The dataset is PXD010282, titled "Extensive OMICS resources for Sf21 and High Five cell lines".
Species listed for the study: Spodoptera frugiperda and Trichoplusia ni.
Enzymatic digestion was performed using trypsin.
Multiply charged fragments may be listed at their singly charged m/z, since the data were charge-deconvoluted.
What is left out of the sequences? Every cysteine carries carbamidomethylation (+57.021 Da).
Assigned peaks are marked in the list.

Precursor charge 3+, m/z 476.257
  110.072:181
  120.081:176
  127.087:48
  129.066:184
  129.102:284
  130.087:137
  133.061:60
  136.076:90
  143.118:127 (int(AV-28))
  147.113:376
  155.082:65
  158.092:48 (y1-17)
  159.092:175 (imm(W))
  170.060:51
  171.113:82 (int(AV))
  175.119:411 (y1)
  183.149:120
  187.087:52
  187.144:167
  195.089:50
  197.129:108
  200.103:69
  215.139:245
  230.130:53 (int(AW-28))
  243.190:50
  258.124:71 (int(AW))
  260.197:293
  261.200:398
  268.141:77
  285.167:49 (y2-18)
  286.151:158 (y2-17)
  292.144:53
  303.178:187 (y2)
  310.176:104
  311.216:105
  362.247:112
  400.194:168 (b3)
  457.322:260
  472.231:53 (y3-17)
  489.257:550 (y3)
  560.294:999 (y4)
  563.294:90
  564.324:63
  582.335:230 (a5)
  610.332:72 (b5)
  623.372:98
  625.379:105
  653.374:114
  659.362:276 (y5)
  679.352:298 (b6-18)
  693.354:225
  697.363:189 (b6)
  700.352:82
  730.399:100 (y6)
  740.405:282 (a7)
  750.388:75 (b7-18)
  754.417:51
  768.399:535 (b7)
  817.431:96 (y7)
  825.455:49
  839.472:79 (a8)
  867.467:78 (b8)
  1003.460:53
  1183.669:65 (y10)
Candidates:
* DQRPISAVAWQR | 99%
Chemical formula: C62H99N21O18; Monoisotopic mass: 1425.7477 Da; Precursor neutral mass: 1425.749 Da